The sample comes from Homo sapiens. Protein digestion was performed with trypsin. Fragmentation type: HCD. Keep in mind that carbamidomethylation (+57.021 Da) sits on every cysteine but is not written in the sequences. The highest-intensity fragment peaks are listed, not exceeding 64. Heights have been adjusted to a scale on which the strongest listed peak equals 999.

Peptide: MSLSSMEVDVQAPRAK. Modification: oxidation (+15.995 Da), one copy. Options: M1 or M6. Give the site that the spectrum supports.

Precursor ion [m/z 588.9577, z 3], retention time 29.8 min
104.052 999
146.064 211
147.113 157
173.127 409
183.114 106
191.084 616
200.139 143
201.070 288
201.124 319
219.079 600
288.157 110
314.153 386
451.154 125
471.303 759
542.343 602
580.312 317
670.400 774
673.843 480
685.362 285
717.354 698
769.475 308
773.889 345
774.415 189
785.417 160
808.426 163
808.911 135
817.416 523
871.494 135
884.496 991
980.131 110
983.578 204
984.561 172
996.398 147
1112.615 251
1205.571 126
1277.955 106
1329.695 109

M6 carries the modification: MSLSSM[Oxidation]EVDVQAPRAK. Take b2 at 219.079, y13(2+) at 717.354 and y15(2+) at 817.416: this evidence fits M6 and not M1.

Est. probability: 0.99
Matched peaks: 104.05 (imm M); 147.11 (y1); 191.08 (a2); 200.14 (y2-18); 201.07 (b2-18); 201.12 (y2-17); 219.08 (b2); 288.16 (internal-SLS); 314.15 (b3-18); 471.30 (y4); 542.34 (y5); 670.40 (y6); 673.84 (y12(2+)); 685.36 (y13-64(2+)); 717.35 (y13(2+)); 769.48 (y7); 773.89 (y14(2+)); 785.42 (y15-64(2+)); 808.91 (y15-17(2+)); 817.42 (y15(2+)); 884.50 (y8); 983.58 (y9); 996.40 (b9); 1112.62 (y10)